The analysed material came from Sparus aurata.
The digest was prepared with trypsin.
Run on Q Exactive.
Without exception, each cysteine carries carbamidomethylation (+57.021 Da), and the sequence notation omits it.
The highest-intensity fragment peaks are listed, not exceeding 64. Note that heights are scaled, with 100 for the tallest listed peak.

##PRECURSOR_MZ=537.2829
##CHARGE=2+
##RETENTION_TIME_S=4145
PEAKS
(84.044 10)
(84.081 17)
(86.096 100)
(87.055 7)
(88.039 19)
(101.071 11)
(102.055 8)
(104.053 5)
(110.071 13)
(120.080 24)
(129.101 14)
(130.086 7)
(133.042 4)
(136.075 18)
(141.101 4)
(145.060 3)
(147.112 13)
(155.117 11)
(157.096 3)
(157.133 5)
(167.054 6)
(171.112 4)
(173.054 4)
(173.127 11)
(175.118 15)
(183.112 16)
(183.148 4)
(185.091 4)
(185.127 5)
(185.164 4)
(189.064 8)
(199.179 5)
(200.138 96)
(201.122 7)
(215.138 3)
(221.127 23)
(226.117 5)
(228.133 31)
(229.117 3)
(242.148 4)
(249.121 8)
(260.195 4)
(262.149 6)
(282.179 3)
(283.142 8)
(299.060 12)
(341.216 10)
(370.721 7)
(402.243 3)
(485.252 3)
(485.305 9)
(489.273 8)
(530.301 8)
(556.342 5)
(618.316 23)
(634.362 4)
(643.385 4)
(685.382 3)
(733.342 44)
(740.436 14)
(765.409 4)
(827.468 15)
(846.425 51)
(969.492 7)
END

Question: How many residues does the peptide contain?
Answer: Residue count: 9.

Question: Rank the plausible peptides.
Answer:
1. NLLDENLSR, probability 99%

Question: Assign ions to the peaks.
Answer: Imm-L/I = 86.096; a2 = 200.138; y7 = 846.425; y6 = 733.342; b2 = 228.133; y5 = 618.316; Imm-D = 88.039; int. LS-H2O = 183.112; y1 = 175.118; int. LS-CO = 173.127; b3 = 341.216; Imm-E-H2O = 84.044; Imm-E = 102.055; y4 = 489.273; int. LS = 201.122; a1 = 87.055; y2 = 262.149; int. LD = 229.117

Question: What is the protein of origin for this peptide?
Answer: Desmoplakin b (LOC115591463, A0A671W225), residues 2128 to 2136.

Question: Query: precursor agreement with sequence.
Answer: Computed m/z 537.2829, giving 0.0 ppm error.